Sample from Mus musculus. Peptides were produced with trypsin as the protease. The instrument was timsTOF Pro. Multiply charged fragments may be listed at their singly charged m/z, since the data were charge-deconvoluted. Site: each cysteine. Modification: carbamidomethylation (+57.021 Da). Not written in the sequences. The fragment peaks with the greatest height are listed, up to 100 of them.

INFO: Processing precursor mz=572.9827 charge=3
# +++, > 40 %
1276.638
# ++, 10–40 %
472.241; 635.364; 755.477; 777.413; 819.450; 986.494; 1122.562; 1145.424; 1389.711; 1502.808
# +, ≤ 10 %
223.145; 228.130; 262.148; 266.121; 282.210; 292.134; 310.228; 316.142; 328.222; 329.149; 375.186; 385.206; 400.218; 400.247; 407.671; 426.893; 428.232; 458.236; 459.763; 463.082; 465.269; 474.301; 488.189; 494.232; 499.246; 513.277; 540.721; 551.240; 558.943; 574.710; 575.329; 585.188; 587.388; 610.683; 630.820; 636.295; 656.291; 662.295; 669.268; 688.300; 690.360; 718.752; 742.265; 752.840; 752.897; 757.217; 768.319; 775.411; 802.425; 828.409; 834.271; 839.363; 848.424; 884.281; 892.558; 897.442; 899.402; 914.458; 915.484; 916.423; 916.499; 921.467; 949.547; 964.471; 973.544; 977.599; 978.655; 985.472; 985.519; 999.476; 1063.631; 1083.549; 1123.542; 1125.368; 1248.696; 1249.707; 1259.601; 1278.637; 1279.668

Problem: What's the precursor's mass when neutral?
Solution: (m/z − 1.00728) × 3 = 1715.926 Da.

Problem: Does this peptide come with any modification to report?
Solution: No, nothing to report.

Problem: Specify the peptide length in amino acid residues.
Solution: Residues: 16.

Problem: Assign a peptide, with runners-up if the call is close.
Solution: LTLLPGHAHSSVLSER [0.99]

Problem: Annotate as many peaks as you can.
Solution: 328.222 b3, 777.413 y7, 802.425 y15^2, 897.442 y8-NH3, 914.458 y8, 985.519 y9, 1122.562 y10, 1259.601 y12-NH3, 1276.638 y12, 1389.711 y13, 1502.808 y14

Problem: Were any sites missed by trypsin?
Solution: Missed cleavages: none.

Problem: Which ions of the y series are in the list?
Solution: y7, y8, y9, y10, y12, y13, y14 and y15.

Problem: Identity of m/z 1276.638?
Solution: At m/z 1276.638: y12, corresponding to the last 12 residues (PGHAHSSVLSER), charge 1+.